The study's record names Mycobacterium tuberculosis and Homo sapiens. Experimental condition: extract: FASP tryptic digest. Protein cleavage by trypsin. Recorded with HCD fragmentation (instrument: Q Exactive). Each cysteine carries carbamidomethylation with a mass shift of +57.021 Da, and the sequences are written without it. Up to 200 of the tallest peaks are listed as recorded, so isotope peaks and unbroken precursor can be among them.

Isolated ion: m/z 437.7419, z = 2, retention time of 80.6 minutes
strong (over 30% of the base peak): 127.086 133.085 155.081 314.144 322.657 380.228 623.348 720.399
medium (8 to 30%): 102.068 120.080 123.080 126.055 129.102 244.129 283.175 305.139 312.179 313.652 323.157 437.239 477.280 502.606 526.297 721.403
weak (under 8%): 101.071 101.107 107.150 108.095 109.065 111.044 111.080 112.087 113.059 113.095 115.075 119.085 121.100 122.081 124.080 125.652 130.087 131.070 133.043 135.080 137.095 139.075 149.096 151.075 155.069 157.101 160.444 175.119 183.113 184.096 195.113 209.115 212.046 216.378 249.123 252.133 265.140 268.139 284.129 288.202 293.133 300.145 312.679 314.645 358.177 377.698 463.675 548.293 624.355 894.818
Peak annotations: -
Possible identities: unidentified
Neutral mass: 873.469 Da